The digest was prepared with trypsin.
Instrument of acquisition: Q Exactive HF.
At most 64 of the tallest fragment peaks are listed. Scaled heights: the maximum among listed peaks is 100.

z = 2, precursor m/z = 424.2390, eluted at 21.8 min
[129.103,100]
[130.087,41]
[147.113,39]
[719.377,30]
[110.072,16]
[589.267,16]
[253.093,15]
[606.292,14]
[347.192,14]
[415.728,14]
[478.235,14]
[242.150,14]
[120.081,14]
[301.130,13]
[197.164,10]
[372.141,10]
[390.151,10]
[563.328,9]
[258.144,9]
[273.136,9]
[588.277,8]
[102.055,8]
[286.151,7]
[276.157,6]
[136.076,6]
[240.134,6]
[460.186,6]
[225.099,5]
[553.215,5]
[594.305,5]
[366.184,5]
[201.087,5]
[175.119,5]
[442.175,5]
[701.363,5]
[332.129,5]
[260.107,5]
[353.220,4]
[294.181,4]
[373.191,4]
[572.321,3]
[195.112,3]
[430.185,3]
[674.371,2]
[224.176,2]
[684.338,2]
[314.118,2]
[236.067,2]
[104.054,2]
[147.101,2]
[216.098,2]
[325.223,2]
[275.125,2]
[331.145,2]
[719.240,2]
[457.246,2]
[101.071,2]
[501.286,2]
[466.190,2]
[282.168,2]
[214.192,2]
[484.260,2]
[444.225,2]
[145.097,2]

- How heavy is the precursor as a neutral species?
  Using (m/z − 1.00728) × 2, the mass is 846.463 Da.

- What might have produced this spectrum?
  * KLQMAEK: confident

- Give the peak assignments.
  129.103 → y1-H2O
130.087 → y1-NH3
147.113 → y1
719.377 → y6
589.267 → y5-NH3
606.292 → y5
347.192 → y3
415.728 → precursor-NH3^2
478.235 → y4
242.150 → internal LQ
258.144 → y2-H2O
588.277 → y5-H2O
102.055 → imm. E
276.157 → y2
460.186 → internal QMAE
201.087 → internal AE
701.363 → b6
332.129 → internal MAE
260.107 → internal QM
353.220 → b3-NH3
373.191 → internal LQM
572.321 → b5
224.176 → b2-H2O
684.338 → b6-NH3
314.118 → internal MAE-H2O
104.054 → imm. M
331.145 → internal QMA
101.071 → imm. Q
501.286 → b4
214.192 → a2
484.260 → b4-NH3
444.225 → internal LQMA

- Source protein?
  Quinone oxidoreductase PIG3 (TP53I3, Q53FA7), residues 177 to 183.

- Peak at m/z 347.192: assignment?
  m/z 347.192 is assigned as y3, that is, the last 3 residues (AEK), charge 1+.

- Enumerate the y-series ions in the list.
  y1, y2, y3, y4, y5 and y6.

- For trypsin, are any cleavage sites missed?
  It contains 1, located after K1.